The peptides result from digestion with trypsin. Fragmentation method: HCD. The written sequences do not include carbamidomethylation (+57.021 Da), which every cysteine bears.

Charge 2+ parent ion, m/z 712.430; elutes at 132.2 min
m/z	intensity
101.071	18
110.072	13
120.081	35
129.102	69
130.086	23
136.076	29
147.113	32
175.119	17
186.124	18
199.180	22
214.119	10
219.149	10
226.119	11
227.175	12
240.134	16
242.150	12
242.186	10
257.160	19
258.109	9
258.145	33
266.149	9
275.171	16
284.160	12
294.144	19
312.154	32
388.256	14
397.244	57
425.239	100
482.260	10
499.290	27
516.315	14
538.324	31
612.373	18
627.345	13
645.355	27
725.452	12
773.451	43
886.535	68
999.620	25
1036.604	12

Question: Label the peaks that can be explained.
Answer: [(101.071, "Q immonium"), (129.102, "y1-H2O"), (130.086, "y1-NH3"), (147.113, "y1"), (199.180, "internal IL-CO"), (227.175, "internal IL"), (242.150, "internal QI"), (242.186, "internal LK"), (257.160, "y2-H2O"), (258.109, "internal EQ"), (258.145, "y2-NH3"), (275.171, "y2"), (284.160, "a3"), (294.144, "b3-H2O"), (312.154, "b3"), (388.256, "y3"), (397.244, "a4"), (425.239, "b4"), (499.290, "y4-NH3"), (516.315, "y4"), (538.324, "b5"), (627.345, "y5-H2O"), (645.355, "y5"), (773.451, "y6"), (886.535, "y7"), (999.620, "y8"), (1036.604, "b9")]

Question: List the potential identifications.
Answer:
1. (-17.03)-QSILILKEQIQK, 99%

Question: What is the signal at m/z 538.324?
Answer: The peak at m/z 538.324 is assigned to b5, which represents the first 5 residues (QSILI), charge 1+.